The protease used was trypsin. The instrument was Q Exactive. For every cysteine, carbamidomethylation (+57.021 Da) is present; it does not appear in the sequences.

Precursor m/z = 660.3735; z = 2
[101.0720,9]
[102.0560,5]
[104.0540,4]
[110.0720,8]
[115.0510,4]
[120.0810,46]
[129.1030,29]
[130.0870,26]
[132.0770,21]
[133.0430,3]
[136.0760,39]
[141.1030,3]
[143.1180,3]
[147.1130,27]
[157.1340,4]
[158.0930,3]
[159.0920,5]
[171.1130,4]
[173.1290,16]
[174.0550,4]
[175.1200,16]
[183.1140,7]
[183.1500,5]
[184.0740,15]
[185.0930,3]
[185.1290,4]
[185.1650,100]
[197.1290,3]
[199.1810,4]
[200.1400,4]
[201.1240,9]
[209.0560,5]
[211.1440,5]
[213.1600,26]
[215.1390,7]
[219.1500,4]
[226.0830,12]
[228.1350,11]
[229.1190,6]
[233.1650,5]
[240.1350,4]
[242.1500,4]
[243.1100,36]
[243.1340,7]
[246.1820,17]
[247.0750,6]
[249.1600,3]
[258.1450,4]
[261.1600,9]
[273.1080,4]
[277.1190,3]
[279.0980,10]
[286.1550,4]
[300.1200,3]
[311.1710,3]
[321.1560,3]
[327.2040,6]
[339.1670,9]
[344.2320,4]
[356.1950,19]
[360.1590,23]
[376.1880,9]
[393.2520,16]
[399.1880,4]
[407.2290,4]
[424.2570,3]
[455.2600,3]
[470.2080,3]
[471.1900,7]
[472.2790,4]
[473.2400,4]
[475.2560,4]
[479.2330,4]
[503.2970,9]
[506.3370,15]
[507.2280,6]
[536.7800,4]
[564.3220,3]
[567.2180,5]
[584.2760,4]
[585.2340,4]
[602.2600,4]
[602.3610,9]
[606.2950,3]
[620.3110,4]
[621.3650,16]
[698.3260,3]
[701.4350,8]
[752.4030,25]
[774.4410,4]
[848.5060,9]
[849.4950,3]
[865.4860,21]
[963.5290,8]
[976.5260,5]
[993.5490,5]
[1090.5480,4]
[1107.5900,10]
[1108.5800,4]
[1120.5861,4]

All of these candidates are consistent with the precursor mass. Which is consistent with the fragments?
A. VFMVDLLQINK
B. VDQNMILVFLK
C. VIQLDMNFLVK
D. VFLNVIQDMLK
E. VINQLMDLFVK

Answer: E (VINQLMDLFVK). Counting the matched b and y ions gives 2 for A, 2 for B, 5 for C, 1 for D and 12 for E.

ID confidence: near certain
Ion assignments:
m/z 147.1130: y1
m/z 246.1820: y2
m/z 393.2520: y3
m/z 506.3370: y4
m/z 621.3650: y5
m/z 752.4030: y6
m/z 865.4860: y7
m/z 993.5490: y8
m/z 1107.5900: y9
m/z 213.1600: b2
m/z 327.2040: b3
m/z 455.2600: b4
m/z 129.1030: y1-H2O
m/z 130.0870: y1-NH3
m/z 976.5260: y8-NH3
m/z 185.1650: a2
m/z 356.1950: INQ internal
m/z 360.1590: LMD internal
m/z 376.1880: DLF internal
m/z 475.2560: DLFV internal
m/z 507.2280: MDLF internal
m/z 101.0720: Imm-Q
m/z 104.0540: Imm-M
m/z 120.0810: Imm-F